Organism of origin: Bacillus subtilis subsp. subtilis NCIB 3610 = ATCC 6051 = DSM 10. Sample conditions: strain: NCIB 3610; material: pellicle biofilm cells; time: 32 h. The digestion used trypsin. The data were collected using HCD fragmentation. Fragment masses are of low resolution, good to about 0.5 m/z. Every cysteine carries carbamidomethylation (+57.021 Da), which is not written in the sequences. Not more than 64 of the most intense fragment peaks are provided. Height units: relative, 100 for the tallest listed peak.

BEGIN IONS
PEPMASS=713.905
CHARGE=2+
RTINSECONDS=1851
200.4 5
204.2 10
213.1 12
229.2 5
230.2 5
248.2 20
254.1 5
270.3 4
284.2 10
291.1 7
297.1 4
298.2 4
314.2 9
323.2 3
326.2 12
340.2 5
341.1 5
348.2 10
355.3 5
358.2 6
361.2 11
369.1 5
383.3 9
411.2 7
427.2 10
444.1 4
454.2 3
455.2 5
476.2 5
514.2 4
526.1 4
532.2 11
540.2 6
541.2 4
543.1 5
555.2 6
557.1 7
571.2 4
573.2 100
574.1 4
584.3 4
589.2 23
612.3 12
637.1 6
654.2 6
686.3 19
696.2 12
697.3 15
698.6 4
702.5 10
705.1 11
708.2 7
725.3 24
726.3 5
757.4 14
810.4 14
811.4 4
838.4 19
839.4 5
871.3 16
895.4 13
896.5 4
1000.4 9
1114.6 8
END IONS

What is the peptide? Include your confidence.
RGEVVAIIGPSGSGK (confidence 0.99)

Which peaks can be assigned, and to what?
204.2 = y2, 291.1 = y3, 326.2 = b3-NH3, 348.2 = y4, 514.2 = y6-H2O, 532.2 = y6, 541.2 = b5, 571.2 = y7-H2O, 584.3 = a6, 589.2 = y7, 612.3 = b6, 705.1 = prec-H2O 2+, 725.3 = b7, 726.3 = b7 M+1, 838.4 = b8, 839.4 = b8 M+1, 895.4 = b9, 896.5 = b9 M+1

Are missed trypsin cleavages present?
Missed cleavage count: 1; located after R1.

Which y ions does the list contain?
y2, y3, y4, y6 and y7.

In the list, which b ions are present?
b5, b6, b7, b8 and b9.